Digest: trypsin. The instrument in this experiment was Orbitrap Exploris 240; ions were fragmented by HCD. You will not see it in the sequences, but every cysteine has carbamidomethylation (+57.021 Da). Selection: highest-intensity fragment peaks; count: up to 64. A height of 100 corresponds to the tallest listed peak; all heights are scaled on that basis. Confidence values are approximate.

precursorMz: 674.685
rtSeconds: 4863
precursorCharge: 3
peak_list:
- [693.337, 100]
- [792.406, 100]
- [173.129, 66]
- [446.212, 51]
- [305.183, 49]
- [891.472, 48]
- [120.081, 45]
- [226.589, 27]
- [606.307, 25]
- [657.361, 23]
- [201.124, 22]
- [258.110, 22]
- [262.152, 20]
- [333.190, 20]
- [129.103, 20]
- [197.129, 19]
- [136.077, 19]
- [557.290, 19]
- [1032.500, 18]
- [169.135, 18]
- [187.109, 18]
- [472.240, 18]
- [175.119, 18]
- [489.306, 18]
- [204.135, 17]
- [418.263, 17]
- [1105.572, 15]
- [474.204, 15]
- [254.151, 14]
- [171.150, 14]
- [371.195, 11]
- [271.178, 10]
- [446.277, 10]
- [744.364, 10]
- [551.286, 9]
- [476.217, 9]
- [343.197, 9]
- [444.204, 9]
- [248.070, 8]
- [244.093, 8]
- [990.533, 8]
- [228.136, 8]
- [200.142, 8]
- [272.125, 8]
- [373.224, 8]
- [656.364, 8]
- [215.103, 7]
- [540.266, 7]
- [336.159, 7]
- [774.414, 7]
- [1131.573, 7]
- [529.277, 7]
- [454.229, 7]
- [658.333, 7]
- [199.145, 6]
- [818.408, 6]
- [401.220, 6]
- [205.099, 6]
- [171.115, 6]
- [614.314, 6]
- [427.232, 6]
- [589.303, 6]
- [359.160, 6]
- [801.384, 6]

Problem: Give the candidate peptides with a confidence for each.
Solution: SIENLGFGVDVVVSCLASR
Conf.: 0.99

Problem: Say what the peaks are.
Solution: immonium F 120.081; int. LG 171.115; int. VV-CO 171.150; a2 173.129; y1 175.119; int. VS 187.109; int. VV 199.145; int. NL-CO 200.142; b2 201.124; int. GF 205.099; int. VD 215.103; int. NL 228.136; int. EN 244.093; int. SC 248.070; y2 262.152; int. GVD 272.125; y3 333.190; int. GVDV 371.195; b4 444.204; int. VVSC 446.212; y4 446.277; b5-NH3 540.266; b5 557.290; y5 606.307; b6 614.314; y6 693.337; b7-NH3 744.364; y7 792.406; b8-NH3 801.384; b8 818.408; y8 891.472; y9 990.533; b10 1032.500; y10 1105.572; b11 1131.573

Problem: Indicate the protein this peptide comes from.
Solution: Divinyl chlorophyllide a 8-vinyl-reductase, chloroplastic (DVR, Q1H537), residues 152 to 170; the same sequence is also encoded elsewhere (other genes: 1).

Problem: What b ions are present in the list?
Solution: b2, b4, b5, b6, b8, b10 and b11.